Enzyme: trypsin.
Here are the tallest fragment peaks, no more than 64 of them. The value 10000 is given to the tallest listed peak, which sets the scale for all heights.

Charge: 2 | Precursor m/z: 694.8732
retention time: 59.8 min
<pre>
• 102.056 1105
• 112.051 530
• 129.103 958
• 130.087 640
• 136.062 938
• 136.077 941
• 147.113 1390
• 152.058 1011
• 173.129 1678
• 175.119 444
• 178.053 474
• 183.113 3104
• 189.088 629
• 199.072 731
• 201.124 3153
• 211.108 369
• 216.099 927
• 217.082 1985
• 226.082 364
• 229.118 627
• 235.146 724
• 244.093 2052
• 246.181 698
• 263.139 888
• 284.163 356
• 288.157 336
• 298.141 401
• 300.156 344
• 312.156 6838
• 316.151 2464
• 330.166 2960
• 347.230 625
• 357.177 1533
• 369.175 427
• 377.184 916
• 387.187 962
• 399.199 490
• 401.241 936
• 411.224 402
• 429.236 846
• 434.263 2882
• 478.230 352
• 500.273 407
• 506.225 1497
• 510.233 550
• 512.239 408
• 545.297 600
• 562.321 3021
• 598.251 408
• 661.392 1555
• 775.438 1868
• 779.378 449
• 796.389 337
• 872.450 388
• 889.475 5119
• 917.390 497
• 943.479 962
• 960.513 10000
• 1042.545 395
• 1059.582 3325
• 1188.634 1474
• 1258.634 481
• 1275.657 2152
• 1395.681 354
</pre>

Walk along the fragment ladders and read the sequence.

Charge 2+ and m/z 694.8732 put the neutral mass of the precursor at 1387.732 Da.

y ladder from the C-terminus, baseline water + proton = 19.018:
y1 147.113: +128.095 = K
y2 246.181: +99.068 = V
y3 347.230: +101.049 = T
y4 434.263: +87.033 = S
y5 562.321: +128.058 = Q
y6 661.392: +99.071 = V
y7 775.438: +114.046 = N
y8 889.475: +114.037 = N
y9 960.513: +71.038 = A
y10 1059.582: +99.069 = V
y11 1188.634: +129.052 = E
y12 1275.657: +87.023 = S
What is left from the last y ion to MH+: 113.08 = L/I

b ions read from the N-terminal end; the starting point is a proton (1.007):
b2 201.124: +200.117 = perhaps L/I + S, or T + V (order unknown)
b3 330.166: +129.042 = E
b4 429.236: +99.070 = V
b5 500.273: +71.037 = A

Assigned peptide ISEVANNVQSTVK, theoretical mass 1387.731 Da. Caveat: nothing in these steps tells L from I.

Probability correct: 99%
Assignments: immonium E 102.056 | y1-H2O 129.103 | y1-NH3 130.087 | y1 147.113 | a2 173.129 | b2-H2O 183.113 | int. ST 189.088 | int. SE-H2O 199.072 | b2 201.124 | int. EV-H2O 211.108 | int. QS 216.099 | int. SE 217.082 | int. EV 229.118 | y2 246.181 | int. STV 288.157 | int. SEV-H2O 298.141 | int. EVA 300.156 | b3-H2O 312.156 | int. SEV 316.151 | b3 330.166 | y3 347.230 | int. SEVA 387.187 | int. VANN 399.199 | a4 401.241 | b4-H2O 411.224 | b4 429.236 | y4 434.263 | b5 500.273 | y5-NH3 545.297 | y5 562.321 | y6 661.392 | y7 775.438 | y8-NH3 872.450 | y8 889.475 | y9-NH3 943.479 | y9 960.513 | y10 1059.582 | y11 1188.634 | y12-NH3 1258.634 | y12 1275.657